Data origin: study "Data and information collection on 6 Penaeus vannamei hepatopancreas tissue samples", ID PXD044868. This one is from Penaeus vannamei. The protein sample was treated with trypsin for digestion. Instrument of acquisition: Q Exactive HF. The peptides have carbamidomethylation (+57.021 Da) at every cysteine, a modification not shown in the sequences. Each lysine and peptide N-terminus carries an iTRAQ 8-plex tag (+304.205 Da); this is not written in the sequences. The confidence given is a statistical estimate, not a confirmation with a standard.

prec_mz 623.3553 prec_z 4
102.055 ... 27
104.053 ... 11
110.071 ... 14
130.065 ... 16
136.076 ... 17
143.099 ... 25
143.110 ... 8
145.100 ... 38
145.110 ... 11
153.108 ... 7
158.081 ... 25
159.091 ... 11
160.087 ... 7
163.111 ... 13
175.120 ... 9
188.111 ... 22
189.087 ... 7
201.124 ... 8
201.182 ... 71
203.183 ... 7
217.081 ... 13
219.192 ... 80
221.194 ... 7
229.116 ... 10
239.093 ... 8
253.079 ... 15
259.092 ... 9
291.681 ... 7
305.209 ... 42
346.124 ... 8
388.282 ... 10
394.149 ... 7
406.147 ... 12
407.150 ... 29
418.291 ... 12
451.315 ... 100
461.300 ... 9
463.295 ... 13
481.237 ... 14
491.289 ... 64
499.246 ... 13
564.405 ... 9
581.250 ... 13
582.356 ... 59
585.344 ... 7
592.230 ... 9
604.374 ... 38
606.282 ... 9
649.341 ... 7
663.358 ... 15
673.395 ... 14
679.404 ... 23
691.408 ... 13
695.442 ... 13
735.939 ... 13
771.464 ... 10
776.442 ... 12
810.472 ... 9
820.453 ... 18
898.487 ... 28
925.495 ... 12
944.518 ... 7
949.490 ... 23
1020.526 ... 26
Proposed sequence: WLSEEALKDDIMK
Confidence: 0.99
Theoretical neutral mass: 2489.3968 Da
Mass error: -1.9 ppm
Share of listed intensity explained: 54%
Bond coverage: 12 of 12
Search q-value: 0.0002
Precursor neutral mass: 2489.392 Da
Order taken from the database: none
Peak annotations:
ion	m/z
immonium E	102.06
immonium M	104.05
immonium W	159.09
int SE-CO	189.09
int LS	201.12
int SE	217.08
int DI	229.12
int EE	259.09
y(2)^2	291.68
whole tag	305.21
int SEE	346.12
y(1)	451.32
a(1)	463.30
b(1)	491.29
y(2)	582.36
b(2)	604.37
int KDD	663.36
b(3)-H2O	673.40
y(6)^2	679.40
b(3)	691.41
y(3)	695.44
y(7)^2	735.94
y(8)^2	771.46
int LKDD	776.44
y(4)	810.47
b(4)	820.45
b(10)^2	898.49
y(5)	925.50
b(5)	949.49
b(6)	1020.53